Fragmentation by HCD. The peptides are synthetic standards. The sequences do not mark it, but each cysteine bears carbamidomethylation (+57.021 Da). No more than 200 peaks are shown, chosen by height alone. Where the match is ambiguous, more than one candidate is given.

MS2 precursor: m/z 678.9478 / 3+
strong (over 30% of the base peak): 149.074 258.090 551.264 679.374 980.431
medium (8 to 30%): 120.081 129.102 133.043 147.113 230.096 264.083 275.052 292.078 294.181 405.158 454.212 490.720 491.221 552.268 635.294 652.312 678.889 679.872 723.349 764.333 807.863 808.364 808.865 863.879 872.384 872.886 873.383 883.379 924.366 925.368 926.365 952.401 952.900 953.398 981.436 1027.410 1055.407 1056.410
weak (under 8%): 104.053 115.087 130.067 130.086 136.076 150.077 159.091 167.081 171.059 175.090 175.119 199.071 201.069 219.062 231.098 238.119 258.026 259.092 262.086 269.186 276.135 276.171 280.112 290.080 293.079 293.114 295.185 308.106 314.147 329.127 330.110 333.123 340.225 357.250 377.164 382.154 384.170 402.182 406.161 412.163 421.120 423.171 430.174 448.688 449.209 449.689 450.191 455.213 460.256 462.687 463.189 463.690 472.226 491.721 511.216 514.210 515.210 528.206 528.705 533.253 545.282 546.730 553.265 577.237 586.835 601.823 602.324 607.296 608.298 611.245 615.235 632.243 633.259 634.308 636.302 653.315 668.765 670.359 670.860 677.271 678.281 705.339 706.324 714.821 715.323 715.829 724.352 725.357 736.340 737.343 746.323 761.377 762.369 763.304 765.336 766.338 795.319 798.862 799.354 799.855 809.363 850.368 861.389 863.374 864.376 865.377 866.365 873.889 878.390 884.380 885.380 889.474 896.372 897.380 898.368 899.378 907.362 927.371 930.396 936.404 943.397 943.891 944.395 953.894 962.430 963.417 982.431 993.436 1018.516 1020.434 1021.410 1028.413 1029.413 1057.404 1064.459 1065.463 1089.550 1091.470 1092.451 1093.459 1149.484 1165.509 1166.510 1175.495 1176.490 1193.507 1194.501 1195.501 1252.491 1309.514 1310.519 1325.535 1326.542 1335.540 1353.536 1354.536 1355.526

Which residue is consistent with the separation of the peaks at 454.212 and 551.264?
Observed difference: 97.052. Matching residue: proline (P). Residue mass: 97.053.

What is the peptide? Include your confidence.
MCEWRYEPCATPCFK (prob. 0.99)

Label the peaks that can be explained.
551.264 = y(4), 258.090 = int PC, 980.431 = y(8), 872.886 = y(13)(2+) 13C, 952.900 = y(14)(2+) 13C, 952.401 = y(14)(2+), 872.384 = y(13)(2+), 1055.407 = b(7), 552.268 = y(4) 13C, 292.078 = b(2), 294.181 = y(2), 490.720 = y(8)(2+), 652.312 = y(5), 807.863 = y(12)(2+), 723.349 = y(6), 808.364 = y(12)(2+) 13C, 953.398 = y(14)(2+) 13C2, 230.096 = int PC-CO, 883.379 = y(7), 981.436 = y(8) 13C, 873.383 = y(13)(2+) 13C2, 635.294 = int EWRY, 129.102 = y(1)-H2O, 1056.410 = b(7) 13C, 1027.410 = a(7), 454.212 = y(3), 491.221 = y(8)(2+) 13C, 147.113 = y(1), 264.083 = a(2), 133.043 = imm(C(cam)), 808.865 = y(12)(2+) 13C2, 863.879 = y(13)-NH3(2+), 120.081 = imm(F), 405.158 = int PCF, 943.891 = y(14)-NH3(2+), 763.304 = b(5), 290.080 = int CE, 724.352 = y(6) 13C, 884.380 = y(7) 13C, 864.376 = y(13)-NH3(2+) 13C, 136.076 = imm(Y), 653.315 = y(5) 13C, 863.374 = y(13)-H2O(2+), 528.206 = b(7)(2+), 430.174 = int PCAT, 421.120 = b(3), 982.431 = y(8) 13C2, 1028.413 = a(7) 13C, 130.086 = y(1)-NH3, 714.821 = y(11)(2+), 1057.404 = b(7) 13C2, 329.127 = int PCA, 799.354 = y(12)-NH3(2+), 944.395 = y(14)-NH3(2+) 13C, 715.323 = y(11)(2+) 13C, 953.894 = y(14)(2+) 13C3, 705.339 = y(6)-H2O, 636.302 = int EWRY 13C, 455.213 = y(3) 13C, 943.397 = y(14)-H2O(2+), 798.862 = y(12)-H2O(2+), 104.053 = imm(M), 533.253 = y(4)-H2O, 873.889 = y(13)(2+) 13C3, 259.092 = int PC 13C, 382.154 = b(5)(2+), 491.721 = y(8)(2+) 13C2, 528.705 = b(7)(2+) 13C, 1029.413 = a(7) 13C2, 276.171 = y(2)-H2O, 295.185 = y(2) 13C, 1092.451 = y(9)-NH3, 706.324 = y(6)-NH3, 262.086 = int CE-CO, 159.091 = imm(W), 962.430 = y(8)-H2O, 231.098 = int PC-CO 13C, 885.380 = y(7) 13C2, 293.079 = b(2) 13C, 715.829 = y(11)(2+) 13C2, 799.855 = y(12)-NH3(2+) 13C, 280.112 = int CF-CO, 276.135 = y(4)(2+), 809.363 = y(12)(2+) 13C3, 406.161 = int PCF 13C, 308.106 = int CF, 546.730 = y(9)-NH3(2+), 1091.470 = y(9)-H2O, 1093.459 = y(9)-NH3 13C, 333.123 = int CAT, 293.114 = int YE, 725.357 = y(6) 13C2

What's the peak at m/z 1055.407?
m/z 1055.407 is identified as b(7), representing the first 7 residues (MCEWRYE), charge 1+.

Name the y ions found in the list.
y1, y2, y3, y4, y5, y6, y7, y8, y11, y12, y13 and y14.

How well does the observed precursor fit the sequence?
The theoretical value, m/z 678.9492, yields a relative error of -2.0 ppm.

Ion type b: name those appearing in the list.
b2, b3, b5 and b7.